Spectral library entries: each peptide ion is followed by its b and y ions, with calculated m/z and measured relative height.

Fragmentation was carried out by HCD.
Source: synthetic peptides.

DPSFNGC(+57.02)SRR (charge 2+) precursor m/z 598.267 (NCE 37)
[175.119:11] y1
[213.087:2] b2
[300.119:3] b3
[375.177:1] y6²⁺
[448.711:4] y7²⁺
[492.227:5] y8²⁺
[540.754:100] y9²⁺
[635.304:1] y5
[983.448:2] y8

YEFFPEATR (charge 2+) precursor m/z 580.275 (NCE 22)
[276.167:1] y2
[287.153:9] y5²⁺
[293.113:100] b2
[347.204:2] y3
[360.687:2] y6²⁺
[434.222:7] y7²⁺
[440.182:43] b3
[476.246:2] y4
[498.743:2] y8²⁺
[573.299:98] y5
[587.250:15] b4
[720.367:29] y6
[867.436:63] y7
[996.479:4] y8

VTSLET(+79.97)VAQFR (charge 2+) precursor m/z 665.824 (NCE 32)
[175.119:13] y1
[201.123:39] b2
[288.155:5] b3
[322.187:16] y2
[401.239:3] b4
[450.246:18] y3
[521.283:100] y4
[530.282:4] b5
[616.290:3] y10²⁺
[620.352:29] y5
[801.365:6] y6
[930.408:15] y7
[1043.492:8] y8
[1130.524:26] y9
[1231.572:4] y10

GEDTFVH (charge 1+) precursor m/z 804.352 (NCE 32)
[156.077:100] y1
[187.071:11] b2
[255.145:52] y2
[302.098:9] b3
[402.214:16] y3
[403.146:28] b4
[503.261:11] y4
[550.214:19] b5
[649.283:8] b6